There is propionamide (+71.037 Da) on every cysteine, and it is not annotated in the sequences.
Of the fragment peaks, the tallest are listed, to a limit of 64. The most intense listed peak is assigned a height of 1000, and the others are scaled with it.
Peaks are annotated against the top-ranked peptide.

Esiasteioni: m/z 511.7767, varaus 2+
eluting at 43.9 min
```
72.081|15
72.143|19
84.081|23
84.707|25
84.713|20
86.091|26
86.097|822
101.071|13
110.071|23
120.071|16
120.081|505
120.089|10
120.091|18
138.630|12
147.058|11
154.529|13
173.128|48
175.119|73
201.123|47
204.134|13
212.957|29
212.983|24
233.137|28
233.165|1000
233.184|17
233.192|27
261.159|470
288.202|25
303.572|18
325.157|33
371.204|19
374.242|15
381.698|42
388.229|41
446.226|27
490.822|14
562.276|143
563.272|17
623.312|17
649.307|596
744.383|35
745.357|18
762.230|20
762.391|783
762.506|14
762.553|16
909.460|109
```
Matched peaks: {"a2": 233.165, "imm. L/I": 86.097, "y6": 762.391, "y5": 649.307, "imm. F": 120.081, "b2": 261.159, "y4": 562.276, "y7": 909.460, "y1": 175.119, "internal LS-CO": 173.128, "internal LS": 201.123, "y6^2": 381.698, "y3": 388.229, "y6-H2O": 744.383, "y5^2": 325.157, "y7-H2O^2": 446.226, "y3-NH3": 371.204, "y6-NH3": 745.357, "b3": 374.242, "imm. V": 72.081}
Hits:
1) LFLSCNVR (confidence 0.99)
PTMs: only the fixed ones
Formula: C45H75N13O12S
Theoretical neutral mass: 1021.5379 Da
Mass error: +0.9 ppm
Intensity explained: 90%
Cleavages seen: 6 of 7
Taxon: Bos taurus
Neutral mass: 1021.539 Da

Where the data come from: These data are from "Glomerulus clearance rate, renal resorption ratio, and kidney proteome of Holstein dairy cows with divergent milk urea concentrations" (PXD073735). The sample was obtained from Bos taurus. Recorded for this sample: strain: German Holstein; material: kidney cortex and medulla; medium: total mixed ration, 15% crude protein. Proteolytic enzyme: trypsin. MS/MS acquired on Q Exactive HF.